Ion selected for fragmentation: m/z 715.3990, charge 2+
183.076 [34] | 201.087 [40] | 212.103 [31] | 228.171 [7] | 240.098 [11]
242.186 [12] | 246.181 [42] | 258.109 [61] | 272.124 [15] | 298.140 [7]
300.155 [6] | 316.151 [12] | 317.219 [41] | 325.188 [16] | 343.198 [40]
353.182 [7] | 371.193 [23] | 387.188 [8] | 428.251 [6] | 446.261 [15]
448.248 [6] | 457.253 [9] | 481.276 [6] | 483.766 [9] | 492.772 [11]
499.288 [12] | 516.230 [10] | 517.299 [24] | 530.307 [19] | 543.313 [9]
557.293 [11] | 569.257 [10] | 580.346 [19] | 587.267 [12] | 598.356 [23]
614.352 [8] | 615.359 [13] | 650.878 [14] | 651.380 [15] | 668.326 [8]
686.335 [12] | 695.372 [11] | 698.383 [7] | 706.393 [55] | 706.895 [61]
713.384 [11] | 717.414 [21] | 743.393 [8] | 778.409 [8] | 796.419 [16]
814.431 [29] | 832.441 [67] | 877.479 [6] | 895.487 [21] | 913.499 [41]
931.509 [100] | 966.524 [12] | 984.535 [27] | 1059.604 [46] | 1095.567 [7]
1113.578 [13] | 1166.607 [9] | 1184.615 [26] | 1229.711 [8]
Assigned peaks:
183.076	b2-H2O
201.087	b2
228.171	y2-H2O
240.098	b3-H2O
242.186	internal-LK
246.181	y2
258.109	b3
272.124	internal-AEA
298.140	internal-VDT-H2O
300.155	internal-VAE
316.151	internal-VDT
317.219	y3
343.198	a4
353.182	b4-H2O
371.193	b4
387.188	internal-DTVA
428.251	y4-H2O
446.261	y4
448.248	b9-H2O^2+
457.253	b9^2+
481.276	b5-H2O
483.766	b10-H2O^2+
492.772	b10^2+
499.288	b5
517.299	y5
530.307	y10^2+
557.293	b11^2+
580.346	b6-H2O
598.356	b6
615.359	y12^2+
650.878	y13^2+
651.380	y13^2+ isotope
695.372	b7-H2O
706.393	parent-H2O^2+
706.895	parent-H2O^2+ isotope
713.384	b7
717.414	y7
796.419	b8-H2O
814.431	b8
832.441	y8
895.487	b9-H2O
913.499	b9
931.509	y9
966.524	b10-H2O
984.535	b10
1059.604	y10
1095.567	b11-H2O
1113.578	b11
1166.607	b12-H2O
1184.615	b12
1229.711	y12
Candidate: EAGLKVDTVAEAVK 0.99
Modifications: none | Calculated mass: 1428.7824 Da | Error: +0.7 ppm | Matched intensity: 89% | Bond coverage: 12 of 13 | Protein: Ketol-acid reductoisomerase (NADP(+)) (ilvC, Q8KER7) | Species: Chlorobaculum tepidum | Precursor neutral mass: 1428.783 Da | Residues the ladder does not order: V13-K14

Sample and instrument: Organism of origin: Chlorobaculum tepidum TLS. Recorded for this sample: material: extracellular sulfur globules; time: 20 hours post incubation. The proteins were cleaved with trypsin. Fragmentation: HCD.